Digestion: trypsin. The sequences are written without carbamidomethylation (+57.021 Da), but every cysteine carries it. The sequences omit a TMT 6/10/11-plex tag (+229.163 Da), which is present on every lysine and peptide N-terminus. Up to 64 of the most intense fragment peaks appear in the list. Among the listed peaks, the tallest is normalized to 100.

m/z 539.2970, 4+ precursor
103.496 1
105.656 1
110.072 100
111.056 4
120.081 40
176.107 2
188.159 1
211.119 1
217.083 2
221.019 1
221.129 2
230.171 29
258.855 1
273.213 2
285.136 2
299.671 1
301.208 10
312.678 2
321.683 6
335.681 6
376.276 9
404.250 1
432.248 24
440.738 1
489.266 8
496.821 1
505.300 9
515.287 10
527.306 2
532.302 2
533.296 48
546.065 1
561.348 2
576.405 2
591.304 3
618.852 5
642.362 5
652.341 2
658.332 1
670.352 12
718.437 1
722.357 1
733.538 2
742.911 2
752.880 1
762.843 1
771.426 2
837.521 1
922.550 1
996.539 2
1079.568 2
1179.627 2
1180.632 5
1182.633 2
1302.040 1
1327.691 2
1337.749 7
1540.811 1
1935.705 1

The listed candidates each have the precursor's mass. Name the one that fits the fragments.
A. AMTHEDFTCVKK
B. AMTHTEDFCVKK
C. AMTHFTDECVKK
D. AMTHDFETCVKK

Answer: C

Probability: 99%
Peak identities: 110.072: imm(H), 120.081: imm(F), 217.083: internal TD, 230.171: tag ion, 273.213: a1, 285.136: internal HF, 301.208: b1, 335.681: b4++, 376.276: y1, 404.250: a2, 432.248: b2, 496.821: y4++, 505.300: a3, 515.287: b3-H2O, 533.296: b3, 561.348: y5++, 618.852: y6++, 642.362: a4, 652.341: b4-H2O, 670.352: b4, 733.538: y2, 742.911: y8++, 1337.749: y7